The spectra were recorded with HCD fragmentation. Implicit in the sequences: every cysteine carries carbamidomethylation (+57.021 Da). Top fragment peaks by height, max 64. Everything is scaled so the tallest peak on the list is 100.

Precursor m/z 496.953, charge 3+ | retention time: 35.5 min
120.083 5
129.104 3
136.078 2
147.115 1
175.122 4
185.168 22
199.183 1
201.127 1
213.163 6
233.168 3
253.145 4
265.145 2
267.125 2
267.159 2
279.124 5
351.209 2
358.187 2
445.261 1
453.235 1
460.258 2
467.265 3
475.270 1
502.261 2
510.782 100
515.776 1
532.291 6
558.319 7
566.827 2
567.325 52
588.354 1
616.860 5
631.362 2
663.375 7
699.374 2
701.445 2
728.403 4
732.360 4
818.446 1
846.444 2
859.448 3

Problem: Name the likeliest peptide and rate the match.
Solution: QKVLSNRPIMFR, 90%

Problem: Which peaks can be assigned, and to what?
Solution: 510.782 [y8^2+], 567.325 [y9^2+], 185.168 [VL-CO internal], 558.319 [y9-H2O^2+], 663.375 [y5], 213.163 [VL internal], 120.083 [Imm-F], 616.860 [y10^2+], 175.122 [y1], 467.265 [y7^2+], 358.187 [SNR internal], 453.235 [y3], 201.127 [LS internal]

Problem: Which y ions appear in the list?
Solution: y1, y3, y5, y7, y8, y9 and y10.

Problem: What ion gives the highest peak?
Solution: m/z 510.782 is due to y8^2+, that is, the last 8 residues (SNRPIMFR), charge 2+.

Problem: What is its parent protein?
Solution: Ras GTPase-activating protein-binding protein 1 (G3BP1, Q13283), residues 392 to 403.

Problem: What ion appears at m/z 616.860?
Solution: At m/z 616.860 the ion is y10^2+, which denotes the last 10 residues (VLSNRPIMFR), charge 2+.